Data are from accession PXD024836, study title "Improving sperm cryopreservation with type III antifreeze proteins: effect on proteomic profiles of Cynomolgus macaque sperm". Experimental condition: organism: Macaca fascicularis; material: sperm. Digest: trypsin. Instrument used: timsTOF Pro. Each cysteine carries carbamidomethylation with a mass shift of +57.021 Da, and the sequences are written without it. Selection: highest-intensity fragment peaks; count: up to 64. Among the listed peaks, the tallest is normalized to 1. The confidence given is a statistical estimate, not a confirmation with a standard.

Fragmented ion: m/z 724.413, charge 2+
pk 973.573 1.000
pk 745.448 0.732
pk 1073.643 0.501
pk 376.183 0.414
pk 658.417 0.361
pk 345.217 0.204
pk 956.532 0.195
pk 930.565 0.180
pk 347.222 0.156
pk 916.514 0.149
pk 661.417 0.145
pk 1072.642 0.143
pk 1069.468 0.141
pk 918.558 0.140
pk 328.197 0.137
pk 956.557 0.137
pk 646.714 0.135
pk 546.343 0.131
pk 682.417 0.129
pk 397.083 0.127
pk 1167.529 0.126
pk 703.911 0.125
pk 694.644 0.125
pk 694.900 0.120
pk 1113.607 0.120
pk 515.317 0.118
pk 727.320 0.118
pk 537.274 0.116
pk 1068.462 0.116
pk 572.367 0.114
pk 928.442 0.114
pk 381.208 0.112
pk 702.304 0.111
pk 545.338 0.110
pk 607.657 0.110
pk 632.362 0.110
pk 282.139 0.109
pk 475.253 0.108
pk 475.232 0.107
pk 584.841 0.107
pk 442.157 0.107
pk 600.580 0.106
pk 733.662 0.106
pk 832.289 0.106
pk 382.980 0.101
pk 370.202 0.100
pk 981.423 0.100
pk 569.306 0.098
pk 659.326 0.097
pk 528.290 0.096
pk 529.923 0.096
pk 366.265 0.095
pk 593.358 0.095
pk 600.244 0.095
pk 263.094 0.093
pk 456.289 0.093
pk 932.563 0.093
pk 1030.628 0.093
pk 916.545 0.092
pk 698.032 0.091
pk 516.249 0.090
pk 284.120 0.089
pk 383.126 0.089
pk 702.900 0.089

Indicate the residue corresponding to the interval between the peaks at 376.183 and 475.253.
The step is 99.070; valine (V) has residue mass 99.068 and matches it.

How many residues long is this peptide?
Number of residues: 13.

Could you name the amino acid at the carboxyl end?
Arginine (R).

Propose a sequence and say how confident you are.
DFIVGK[Carbamyl]SLTVLGR
Conf.: highly likely

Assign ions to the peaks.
[(328.20, "y3-NH3"), (345.22, "y3"), (376.18, "b3"), (475.25, "b4"), (545.34, "y5"), (584.84, "y11-NH3++"), (593.36, "y11++"), (658.42, "y6"), (745.45, "y7"), (916.55, "y8"), (956.56, "y9-NH3"), (973.57, "y9"), (1072.64, "y10")]

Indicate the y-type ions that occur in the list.
y3, y5, y6, y7, y8, y9, y10 and y11.

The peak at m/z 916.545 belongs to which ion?
The ion at m/z 916.545 is y8, corresponding to the last 8 residues (KSLTVLGR), charge 1+.

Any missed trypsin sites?
The peptide contains none.